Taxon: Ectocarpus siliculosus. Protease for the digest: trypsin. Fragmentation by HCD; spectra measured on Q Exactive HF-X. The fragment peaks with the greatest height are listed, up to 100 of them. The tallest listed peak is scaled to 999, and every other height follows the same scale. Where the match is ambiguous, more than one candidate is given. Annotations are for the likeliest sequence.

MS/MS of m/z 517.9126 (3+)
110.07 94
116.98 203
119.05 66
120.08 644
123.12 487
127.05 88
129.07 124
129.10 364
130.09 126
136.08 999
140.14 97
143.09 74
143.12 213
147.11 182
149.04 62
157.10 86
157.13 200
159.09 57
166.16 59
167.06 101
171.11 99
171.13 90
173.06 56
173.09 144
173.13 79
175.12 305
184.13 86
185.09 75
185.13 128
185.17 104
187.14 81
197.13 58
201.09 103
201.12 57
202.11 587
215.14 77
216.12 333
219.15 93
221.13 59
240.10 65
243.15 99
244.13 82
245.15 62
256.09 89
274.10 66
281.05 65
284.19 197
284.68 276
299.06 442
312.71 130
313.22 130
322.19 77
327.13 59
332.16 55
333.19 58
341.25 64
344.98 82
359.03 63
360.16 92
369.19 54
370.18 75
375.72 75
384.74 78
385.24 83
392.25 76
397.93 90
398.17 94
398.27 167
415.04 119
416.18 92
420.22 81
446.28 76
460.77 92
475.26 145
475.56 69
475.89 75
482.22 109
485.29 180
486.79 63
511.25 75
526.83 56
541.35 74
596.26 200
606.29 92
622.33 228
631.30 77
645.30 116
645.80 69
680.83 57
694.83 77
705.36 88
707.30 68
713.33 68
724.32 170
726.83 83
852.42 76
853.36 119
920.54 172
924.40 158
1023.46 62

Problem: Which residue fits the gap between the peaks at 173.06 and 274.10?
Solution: A gap of 101.04 fits threonine (T), residue mass 101.05.

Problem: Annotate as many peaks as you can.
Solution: F immonium (120.08), b2 (173.06), y1 (175.12), b3-H2O (256.09), b3 (274.10), y2 (322.19), b4-H2O (327.13), b5-H2O (398.17), b5 (416.18), y3 (482.22), b6-H2O (511.25), y4 (596.26), y11-NH3²⁺ (631.30), y5-NH3 (707.30), y5 (724.32), y6 (853.36), y7 (924.40), y8 (1023.46)

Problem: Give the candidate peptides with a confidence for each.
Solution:
1. GDTAAIVAEQNC(cam)FR | 99%
Likely interfering peptide: SPFVGDTWK/2 at m/z 518.76, with y1 (147.11), b2 (185.09), b3 (332.16), y2 (333.19), y5 (606.29), y6 (705.36), y7 (852.42)